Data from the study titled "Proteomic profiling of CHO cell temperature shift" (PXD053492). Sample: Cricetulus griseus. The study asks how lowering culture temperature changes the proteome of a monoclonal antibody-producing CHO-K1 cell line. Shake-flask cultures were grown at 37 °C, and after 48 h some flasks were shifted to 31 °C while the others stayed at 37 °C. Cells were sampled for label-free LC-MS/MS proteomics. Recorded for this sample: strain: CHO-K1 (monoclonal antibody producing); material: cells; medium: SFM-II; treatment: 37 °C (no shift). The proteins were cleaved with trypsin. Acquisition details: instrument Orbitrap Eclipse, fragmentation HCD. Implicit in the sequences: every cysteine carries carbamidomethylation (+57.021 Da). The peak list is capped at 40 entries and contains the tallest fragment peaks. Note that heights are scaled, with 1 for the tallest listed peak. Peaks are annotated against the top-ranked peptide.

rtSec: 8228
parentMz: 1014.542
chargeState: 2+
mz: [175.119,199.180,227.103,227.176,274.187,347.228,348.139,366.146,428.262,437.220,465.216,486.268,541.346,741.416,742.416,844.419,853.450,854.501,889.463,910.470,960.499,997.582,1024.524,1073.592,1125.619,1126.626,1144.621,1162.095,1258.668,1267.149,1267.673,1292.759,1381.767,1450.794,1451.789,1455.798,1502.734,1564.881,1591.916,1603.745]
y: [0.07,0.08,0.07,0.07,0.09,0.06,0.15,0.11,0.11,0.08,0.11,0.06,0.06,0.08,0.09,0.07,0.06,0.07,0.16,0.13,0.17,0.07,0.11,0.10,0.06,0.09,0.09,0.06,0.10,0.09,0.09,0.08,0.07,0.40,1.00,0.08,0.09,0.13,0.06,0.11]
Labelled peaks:
y1	175.119
y2	274.187
y4	428.262
y5	541.346
y7	741.416
y8	854.501
y11	1125.619
y14	1450.794
b3	366.146
b4	465.216
b3-H2O	348.139
a4	437.220
Top candidate: FSMVLPEVEAALAEIPGVR
Assignment confidence: 99%
Could also be: none in contention
Modifications: none | Formula: C92H150N22O27S | Theoretical neutral mass: 2027.0761 Da | Share of listed intensity explained: 29% | Backbone bonds with an ion: 10 of 18 | Order not fixed by the main ion series: F1-M3, P6-V8, E9-A11, A13-E14, P16-G17